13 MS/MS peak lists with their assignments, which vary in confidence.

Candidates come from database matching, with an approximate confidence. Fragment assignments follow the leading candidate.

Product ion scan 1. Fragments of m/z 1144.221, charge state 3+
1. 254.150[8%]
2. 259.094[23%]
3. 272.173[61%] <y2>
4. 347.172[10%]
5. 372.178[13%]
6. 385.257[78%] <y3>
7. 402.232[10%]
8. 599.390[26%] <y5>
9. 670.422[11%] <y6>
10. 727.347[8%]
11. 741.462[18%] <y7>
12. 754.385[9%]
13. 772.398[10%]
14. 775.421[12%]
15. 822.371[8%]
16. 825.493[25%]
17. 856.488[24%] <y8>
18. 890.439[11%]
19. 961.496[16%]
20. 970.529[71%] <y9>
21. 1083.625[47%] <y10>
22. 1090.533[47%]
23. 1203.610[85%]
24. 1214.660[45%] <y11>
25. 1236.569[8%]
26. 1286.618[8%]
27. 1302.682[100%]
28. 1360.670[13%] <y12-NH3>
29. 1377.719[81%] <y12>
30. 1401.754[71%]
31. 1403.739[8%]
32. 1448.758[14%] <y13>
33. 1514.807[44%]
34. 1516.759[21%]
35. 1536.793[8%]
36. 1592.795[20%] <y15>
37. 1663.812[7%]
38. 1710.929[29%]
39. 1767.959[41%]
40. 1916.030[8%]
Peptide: AFHM(+15.99)DYYHTPLMIGAAGSAYMINDAATILPR at M+3 (uncertain); or AFHMDYYHTPLM(+15.99)IGAAGSAYMINDAATILPR at M+3 (uncertain)
The fragments leave the site open.
Protein match: Vitellogenin 7 precursor (vtg7, A3KMS4)
Location: 630-660
Neutral mass: 3429.641 Da (M+3 peak)

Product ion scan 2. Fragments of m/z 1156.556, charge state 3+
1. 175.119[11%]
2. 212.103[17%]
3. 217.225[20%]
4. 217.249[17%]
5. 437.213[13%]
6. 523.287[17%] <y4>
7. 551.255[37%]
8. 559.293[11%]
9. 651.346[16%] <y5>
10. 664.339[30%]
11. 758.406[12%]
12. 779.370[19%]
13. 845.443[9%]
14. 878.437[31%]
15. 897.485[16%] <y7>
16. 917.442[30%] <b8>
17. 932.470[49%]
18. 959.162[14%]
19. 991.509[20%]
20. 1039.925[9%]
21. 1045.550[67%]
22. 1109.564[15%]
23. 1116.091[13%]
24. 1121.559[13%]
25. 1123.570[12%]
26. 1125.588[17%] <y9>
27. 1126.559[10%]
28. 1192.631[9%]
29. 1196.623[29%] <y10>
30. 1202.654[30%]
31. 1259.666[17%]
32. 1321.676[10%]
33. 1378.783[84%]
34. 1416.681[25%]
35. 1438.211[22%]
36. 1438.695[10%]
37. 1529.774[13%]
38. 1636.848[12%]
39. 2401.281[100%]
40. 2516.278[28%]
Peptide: KAEM(+15.99)DNVITQMDNYTQQELADLFVQYNVK at M+3 (uncertain)
Neutral mass: 3466.646 Da (M+3 peak)

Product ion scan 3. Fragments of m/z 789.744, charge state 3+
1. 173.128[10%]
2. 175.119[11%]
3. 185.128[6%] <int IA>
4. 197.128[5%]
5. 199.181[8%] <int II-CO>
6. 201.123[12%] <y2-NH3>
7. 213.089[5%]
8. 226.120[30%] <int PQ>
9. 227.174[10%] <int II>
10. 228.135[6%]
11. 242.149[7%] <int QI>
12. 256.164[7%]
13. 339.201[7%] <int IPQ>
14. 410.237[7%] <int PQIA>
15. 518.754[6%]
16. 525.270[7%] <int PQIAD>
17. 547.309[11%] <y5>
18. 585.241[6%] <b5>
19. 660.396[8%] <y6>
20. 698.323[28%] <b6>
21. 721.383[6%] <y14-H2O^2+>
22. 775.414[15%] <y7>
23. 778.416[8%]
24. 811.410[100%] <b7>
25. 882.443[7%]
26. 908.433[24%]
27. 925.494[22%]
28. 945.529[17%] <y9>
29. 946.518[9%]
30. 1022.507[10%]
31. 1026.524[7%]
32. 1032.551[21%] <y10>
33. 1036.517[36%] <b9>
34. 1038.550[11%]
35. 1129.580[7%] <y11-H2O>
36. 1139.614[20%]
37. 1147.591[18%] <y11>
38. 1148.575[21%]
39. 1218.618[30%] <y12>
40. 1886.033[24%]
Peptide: N(+0.98)GQHFIIPQIADSGLDLSELAK (probable); or NGQ(+0.98)HFIIPQIADSGLDLSELAK (outside chance)
The fragments leave the site open.
Protein match: Zgc:158416 (git2b, A1L1V5)
Location: 243-264
Neutral mass: 2366.210 Da
Residues whose order the peaks leave open: N1-F5, P8-Q9, G14-L15, S18-K22

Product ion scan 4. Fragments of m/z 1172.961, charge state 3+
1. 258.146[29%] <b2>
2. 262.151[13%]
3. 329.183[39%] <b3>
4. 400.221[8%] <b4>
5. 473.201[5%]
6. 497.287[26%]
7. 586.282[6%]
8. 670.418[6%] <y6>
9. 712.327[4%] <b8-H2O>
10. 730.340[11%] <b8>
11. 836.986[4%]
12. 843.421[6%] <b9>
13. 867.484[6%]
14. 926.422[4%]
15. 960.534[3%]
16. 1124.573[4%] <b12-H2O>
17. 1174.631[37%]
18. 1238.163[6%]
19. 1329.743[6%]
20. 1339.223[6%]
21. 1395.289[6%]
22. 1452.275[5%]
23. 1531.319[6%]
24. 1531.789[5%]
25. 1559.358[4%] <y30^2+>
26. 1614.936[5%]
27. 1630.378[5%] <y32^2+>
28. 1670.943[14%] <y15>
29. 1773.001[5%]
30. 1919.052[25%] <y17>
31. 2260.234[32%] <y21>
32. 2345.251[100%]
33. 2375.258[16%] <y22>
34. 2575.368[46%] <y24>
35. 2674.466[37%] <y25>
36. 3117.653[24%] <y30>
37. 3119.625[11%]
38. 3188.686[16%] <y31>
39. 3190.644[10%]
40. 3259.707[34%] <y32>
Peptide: (+57.02)-SIAAGGTDIVTVDGANVFTGGLNNYLLRPIIAEK (outside chance)
Neutral mass: 3515.861 Da

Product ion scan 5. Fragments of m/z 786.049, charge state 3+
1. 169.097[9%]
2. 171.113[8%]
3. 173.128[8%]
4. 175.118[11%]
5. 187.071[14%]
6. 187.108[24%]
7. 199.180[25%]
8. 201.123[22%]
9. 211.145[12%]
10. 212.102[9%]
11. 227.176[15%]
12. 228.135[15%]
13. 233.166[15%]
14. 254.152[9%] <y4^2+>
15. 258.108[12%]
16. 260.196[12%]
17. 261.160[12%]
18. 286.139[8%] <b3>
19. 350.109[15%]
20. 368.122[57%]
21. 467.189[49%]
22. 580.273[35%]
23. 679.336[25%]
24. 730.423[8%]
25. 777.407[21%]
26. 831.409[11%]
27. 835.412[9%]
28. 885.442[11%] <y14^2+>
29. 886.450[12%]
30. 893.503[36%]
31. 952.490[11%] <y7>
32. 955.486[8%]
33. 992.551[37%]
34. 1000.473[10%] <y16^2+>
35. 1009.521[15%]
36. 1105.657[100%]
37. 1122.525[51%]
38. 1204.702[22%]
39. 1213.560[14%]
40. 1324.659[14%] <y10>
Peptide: VGEATETALC(+57.02)C(+57.02)LVEK(+57.02)MNVFK (outside chance); or VGEATETALC(+57.02)C(+57.02)LVEKM(+57.02)NVFK (outside chance); or VGEATETALC(+57.02)C(+57.02)LVEKMNVFK(+57.02) (outside chance)
The fragments leave the site open.
Neutral mass: 2355.125 Da

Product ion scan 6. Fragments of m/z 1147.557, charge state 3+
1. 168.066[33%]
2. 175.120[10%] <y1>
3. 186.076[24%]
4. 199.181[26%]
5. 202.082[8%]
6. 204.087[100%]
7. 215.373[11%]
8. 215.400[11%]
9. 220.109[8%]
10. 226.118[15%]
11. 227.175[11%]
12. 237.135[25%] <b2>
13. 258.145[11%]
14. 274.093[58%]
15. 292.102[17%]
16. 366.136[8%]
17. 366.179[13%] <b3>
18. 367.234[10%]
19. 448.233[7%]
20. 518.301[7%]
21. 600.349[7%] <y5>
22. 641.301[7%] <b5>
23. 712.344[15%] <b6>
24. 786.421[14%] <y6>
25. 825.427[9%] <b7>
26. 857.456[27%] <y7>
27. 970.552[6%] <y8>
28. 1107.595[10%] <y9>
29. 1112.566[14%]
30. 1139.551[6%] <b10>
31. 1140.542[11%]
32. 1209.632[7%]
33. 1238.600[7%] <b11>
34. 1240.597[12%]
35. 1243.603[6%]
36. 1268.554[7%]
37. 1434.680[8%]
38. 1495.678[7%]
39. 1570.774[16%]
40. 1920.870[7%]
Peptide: VHEFQAINAEVVAC(+57.02)SVDSQ(+0.98)FTHLAWINTPR (uncertain); or VHEFQAINAEVVAC(+57.02)SVDSQFTHLAWINTPR at M+1 (outside chance); or VHEFQAIN(+0.98)AEVVAC(+57.02)SVDSQFTHLAWINTPR (outside chance)
A deamidated peptide is hard to tell from a heavier isotope of the unmodified one.
Protein match: thioredoxin-dependent peroxiredoxin (prdx4, A3KP44)
Location: 124-153
Neutral mass: 3439.649 Da

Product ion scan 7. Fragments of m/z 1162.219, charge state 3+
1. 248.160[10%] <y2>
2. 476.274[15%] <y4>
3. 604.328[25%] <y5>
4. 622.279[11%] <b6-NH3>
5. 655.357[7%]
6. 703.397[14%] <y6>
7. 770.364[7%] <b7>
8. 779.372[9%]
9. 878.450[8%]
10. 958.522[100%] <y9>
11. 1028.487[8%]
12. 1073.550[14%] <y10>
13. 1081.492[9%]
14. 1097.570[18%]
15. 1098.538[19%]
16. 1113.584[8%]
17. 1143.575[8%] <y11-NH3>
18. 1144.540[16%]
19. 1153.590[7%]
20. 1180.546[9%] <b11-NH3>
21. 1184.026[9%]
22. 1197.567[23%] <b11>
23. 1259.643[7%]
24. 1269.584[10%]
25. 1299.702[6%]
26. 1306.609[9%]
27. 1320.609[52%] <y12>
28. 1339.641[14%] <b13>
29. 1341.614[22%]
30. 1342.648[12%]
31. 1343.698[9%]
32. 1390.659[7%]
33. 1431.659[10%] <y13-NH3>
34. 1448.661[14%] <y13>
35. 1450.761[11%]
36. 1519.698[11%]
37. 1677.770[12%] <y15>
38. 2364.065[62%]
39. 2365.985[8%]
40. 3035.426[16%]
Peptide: ANNPELMEQAVAALQNLTQQC(+57.02)SDPSAVQDLTK (probable)
Protein match: Stalled ribosome sensor GCN1 (gcn1, A0AC58G8S1)
Location: 311-342
Neutral mass: 3483.635 Da
Residues whose order the peaks leave open: A1-M7, E8-V11, L14-L17, T18-Q19, C21-S22, P24-A26, D29-L30, T31-K32

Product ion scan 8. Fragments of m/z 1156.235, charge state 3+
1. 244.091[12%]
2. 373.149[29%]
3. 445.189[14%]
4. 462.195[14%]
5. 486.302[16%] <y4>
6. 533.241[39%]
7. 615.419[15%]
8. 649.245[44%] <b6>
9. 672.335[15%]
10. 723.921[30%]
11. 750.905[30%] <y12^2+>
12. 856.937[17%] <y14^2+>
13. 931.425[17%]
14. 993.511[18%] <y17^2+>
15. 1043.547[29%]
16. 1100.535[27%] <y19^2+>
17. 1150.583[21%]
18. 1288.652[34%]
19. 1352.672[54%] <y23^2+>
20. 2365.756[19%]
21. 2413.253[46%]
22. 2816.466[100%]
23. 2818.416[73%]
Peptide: DDFDGVIEYLVDVTTAPDFRPWELADLTPR at M+1 (uncertain)
Neutral mass: 3465.683 Da (M+1 peak)

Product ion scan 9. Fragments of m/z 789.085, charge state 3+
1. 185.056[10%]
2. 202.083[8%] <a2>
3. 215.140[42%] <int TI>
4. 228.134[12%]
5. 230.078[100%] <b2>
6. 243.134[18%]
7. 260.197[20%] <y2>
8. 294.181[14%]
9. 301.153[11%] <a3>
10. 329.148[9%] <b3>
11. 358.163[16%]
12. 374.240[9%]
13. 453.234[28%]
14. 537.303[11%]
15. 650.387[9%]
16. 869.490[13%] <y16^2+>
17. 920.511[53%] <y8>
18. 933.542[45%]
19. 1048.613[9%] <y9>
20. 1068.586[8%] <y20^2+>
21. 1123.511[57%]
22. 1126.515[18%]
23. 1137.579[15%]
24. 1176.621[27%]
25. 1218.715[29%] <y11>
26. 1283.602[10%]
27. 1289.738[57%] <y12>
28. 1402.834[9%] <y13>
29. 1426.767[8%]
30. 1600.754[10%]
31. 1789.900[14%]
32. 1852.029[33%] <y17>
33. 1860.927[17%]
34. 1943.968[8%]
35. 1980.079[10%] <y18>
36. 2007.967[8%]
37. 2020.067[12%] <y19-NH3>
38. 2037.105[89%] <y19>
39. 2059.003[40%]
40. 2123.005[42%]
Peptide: NN(+0.98)VGQNYATIAGLKPGTEYIIK (favoured); or N(+0.98)NVGQNYATIAGLKPGTEYIIK (outside chance)
The fragments leave the site open.
Protein match: Fibronectin (fn1b, A2CEW3)
Location: 2064-2085
Neutral mass: 2364.233 Da

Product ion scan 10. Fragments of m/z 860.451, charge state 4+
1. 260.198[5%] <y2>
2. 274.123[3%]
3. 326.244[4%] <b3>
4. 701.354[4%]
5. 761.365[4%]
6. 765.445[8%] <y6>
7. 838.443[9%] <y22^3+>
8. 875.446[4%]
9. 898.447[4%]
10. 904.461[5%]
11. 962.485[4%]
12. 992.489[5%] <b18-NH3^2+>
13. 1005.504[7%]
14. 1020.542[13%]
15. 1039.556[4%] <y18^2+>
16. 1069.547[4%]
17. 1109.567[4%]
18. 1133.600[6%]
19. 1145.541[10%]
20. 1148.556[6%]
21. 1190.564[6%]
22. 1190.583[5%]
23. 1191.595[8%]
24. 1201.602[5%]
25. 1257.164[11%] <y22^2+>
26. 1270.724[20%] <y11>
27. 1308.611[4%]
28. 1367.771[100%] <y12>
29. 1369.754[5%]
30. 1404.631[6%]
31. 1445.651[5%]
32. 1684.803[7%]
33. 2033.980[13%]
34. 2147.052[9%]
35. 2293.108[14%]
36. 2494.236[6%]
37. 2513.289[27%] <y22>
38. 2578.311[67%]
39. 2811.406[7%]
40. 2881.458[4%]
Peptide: VIITEAGNQPNSHPIQWN(+0.98)APPSAHITQYILK (outside chance); or VIITEAGNQPNSHPIQ(+0.98)WNAPPSAHITQYILK (outside chance); or VIITEAGNQPN(+0.98)SHPIQWNAPPSAHITQYILK (outside chance)
The fragments leave the site open.
Neutral mass: 3437.775 Da

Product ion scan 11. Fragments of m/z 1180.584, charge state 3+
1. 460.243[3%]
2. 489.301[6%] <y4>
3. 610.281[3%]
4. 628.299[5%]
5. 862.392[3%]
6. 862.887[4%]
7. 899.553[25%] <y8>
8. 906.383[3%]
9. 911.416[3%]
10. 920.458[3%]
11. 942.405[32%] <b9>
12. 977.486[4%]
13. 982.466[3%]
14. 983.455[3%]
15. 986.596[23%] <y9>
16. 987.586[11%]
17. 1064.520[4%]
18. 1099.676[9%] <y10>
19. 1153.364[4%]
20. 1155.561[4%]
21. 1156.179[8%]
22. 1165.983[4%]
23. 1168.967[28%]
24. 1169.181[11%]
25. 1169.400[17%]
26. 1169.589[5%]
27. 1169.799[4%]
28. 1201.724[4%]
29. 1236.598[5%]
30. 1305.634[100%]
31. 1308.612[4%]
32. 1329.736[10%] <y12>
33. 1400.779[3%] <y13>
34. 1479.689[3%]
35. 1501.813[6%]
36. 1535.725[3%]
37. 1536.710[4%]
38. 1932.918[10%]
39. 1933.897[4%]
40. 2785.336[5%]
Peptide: EPVGDDDTLPEEAQ(+0.98)N(+0.98)LEALTAETLSPLTVTQIK (outside chance); or EPVGDDDTLPEEAQN(+0.98)LEALTAETLSPLTVTQIK at M+1 (outside chance)
A deamidated peptide is hard to tell from a heavier isotope of the unmodified one.
Neutral mass: 3538.730 Da

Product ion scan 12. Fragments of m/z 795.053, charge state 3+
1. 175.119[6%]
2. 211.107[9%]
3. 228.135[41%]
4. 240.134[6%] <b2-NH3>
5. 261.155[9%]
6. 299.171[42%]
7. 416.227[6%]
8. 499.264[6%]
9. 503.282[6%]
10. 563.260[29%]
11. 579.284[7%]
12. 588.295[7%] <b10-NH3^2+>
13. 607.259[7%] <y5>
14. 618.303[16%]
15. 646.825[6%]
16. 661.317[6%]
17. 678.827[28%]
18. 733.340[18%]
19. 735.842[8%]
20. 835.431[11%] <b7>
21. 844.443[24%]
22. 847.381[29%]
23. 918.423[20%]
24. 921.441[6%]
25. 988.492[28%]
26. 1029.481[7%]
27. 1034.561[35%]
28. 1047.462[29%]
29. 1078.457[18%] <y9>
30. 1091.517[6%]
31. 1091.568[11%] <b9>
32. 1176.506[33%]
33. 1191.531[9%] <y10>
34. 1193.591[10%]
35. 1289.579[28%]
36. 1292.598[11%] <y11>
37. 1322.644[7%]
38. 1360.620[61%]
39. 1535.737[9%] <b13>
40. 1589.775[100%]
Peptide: K(+57.02)ALQEAHQQTLDDLQSEEDK (outside chance)
Neutral mass: 2382.137 Da

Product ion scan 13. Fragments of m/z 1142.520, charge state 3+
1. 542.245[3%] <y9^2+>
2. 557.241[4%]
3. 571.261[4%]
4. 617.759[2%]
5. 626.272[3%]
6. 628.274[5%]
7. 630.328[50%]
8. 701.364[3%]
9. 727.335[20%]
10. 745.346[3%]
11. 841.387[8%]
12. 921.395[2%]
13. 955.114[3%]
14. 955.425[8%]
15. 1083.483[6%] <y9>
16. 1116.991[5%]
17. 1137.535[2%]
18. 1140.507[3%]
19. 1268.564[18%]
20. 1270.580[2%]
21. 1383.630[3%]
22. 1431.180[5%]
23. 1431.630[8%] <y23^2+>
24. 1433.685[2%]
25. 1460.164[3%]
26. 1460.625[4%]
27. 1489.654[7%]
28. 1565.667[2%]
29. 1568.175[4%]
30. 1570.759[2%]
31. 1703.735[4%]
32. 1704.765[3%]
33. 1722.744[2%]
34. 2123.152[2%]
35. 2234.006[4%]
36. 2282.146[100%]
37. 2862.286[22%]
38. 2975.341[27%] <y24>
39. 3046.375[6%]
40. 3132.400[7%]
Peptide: HFYLKRAEIM(+15.99)AQC(+57.02)ESWIC(+57.02)DIQQYSSDK at M+3 (uncertain); or HFYLKRAEIM(+15.99)AQ(+0.98)C(+57.02)ESWIC(+57.02)DIQQYSSDK at M+2 (outside chance)
A deamidated peptide is hard to tell from a heavier isotope of the unmodified one.
Neutral mass: 3424.538 Da (M+3 peak)

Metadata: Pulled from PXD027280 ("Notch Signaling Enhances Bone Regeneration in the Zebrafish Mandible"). Source organism: Danio rerio. The study asks how Notch signaling affects bone regeneration after mandibular injury in zebrafish, using pharmacological Notch inhibition and conditional transgenic Notch stimulation. Proteomics of the regenerating mandible tissue was used to examine how Notch shapes the metabolic landscape of the callus. Homogenized mandible tissue protein (200 µg) digested by FASP with LysC and trypsin, C18 desalted; nanoUPLC 180 min reversed-phase gradient on Q Exactive HF, positive ESI, Top15 data-dependent HCD. Digested with trypsin. MS used: Q Exactive HF. Where isotope peaks gave a fragment's charge, it was converted to its singly charged m/z.